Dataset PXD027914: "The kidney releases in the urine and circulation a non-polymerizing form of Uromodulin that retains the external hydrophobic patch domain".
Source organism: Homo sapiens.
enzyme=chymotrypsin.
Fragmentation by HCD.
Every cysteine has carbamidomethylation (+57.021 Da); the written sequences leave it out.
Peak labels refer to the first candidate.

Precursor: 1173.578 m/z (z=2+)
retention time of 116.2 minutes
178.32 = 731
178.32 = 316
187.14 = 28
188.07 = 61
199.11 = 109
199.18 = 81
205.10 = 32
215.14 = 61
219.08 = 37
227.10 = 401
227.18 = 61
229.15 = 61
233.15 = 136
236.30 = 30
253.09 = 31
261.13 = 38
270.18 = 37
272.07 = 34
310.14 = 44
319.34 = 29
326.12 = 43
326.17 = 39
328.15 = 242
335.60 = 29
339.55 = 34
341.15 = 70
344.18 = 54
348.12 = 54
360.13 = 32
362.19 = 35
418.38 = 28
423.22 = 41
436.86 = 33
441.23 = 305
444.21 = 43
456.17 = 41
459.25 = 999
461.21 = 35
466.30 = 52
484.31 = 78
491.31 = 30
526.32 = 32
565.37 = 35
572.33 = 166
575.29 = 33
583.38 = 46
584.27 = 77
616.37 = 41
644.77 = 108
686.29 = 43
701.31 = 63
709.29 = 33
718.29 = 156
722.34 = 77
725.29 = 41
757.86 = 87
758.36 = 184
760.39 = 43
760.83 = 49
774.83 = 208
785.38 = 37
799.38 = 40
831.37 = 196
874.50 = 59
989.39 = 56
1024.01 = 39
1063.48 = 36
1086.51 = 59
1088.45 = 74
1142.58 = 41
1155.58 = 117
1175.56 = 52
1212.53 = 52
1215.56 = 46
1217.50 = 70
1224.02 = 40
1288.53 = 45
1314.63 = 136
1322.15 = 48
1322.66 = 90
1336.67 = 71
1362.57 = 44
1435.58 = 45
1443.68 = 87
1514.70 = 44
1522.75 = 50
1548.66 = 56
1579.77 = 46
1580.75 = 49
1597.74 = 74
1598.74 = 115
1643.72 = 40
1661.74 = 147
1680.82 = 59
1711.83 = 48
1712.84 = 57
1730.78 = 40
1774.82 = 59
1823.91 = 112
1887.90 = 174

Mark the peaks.
233.15 y2, 362.19 y3, 459.25 y4, 572.33 y5, 227.18 b2, 1086.51 b9, 1215.56 b10, 1314.63 b11, 1443.68 b12, 722.34 b12²⁺, 1514.70 b13, 757.86 b13²⁺, 1661.74 b14, 831.37 b14²⁺, 1774.82 b15, 1887.90 b16, 215.14 y2-H2O, 344.18 y3-H2O, 441.23 y4-H2O, 1597.74 b14-CH4SO, 1643.72 b14-H2O, 1823.91 b16-CH4SO, 199.18 a2, 310.14 internal PET-H2O, 326.17 internal LPD, 328.15 internal PET, 341.15 internal PDQ, 348.12 internal EAM[+15.9949], 456.17 internal PDQD, 461.21 internal EAM[+15.9949]L, 584.27 internal PDQDK, 1598.74 b14-CH4SO+i

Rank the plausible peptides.
ILPDQDKM[+15.9949]EEVEAM[+15.9949]LLPETL - secure

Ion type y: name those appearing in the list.
y2, y3, y4 and y5.

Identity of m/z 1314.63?
m/z: 1314.63 | Ion: b11 | Description: the first 11 residues (ILPDQDKMEEV), charge 1+

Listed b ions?
b2, b9, b10, b11, b12, b13, b14, b15 and b16.